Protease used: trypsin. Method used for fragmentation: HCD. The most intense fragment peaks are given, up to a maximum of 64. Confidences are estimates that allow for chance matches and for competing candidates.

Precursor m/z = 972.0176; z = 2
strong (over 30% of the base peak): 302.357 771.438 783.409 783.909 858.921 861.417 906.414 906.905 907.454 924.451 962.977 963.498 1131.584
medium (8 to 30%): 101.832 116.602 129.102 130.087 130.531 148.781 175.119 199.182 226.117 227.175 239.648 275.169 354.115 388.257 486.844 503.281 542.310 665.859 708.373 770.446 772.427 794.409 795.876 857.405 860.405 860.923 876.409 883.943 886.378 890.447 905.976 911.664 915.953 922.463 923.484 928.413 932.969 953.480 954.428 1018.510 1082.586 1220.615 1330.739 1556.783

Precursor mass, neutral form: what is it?
Computed: 1942.021 Da. Method: (m/z − 1.00728) × 2.

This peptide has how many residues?
A total of 16 residues.

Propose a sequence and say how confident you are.
LLEEQAKLQQQMDLQK, probability 0.99

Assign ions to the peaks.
[(129.102, "y1-18"), (130.087, "y1-17"), (199.182, "a2"), (227.175, "b2"), (275.169, "y2"), (388.257, "y3"), (503.281, "y4"), (665.859, "y11^2+"), (794.409, "y13^2+"), (858.921, "y14^2+"), (890.447, "y7"), (963.498, "precursor-17^2+"), (1018.510, "y8"), (1131.584, "y9"), (1330.739, "y11")]

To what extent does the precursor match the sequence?
m/z (calc) = 972.0170; error = +0.7 ppm.

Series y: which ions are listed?
y2, y3, y4, y7, y8, y9, y11, y13 and y14.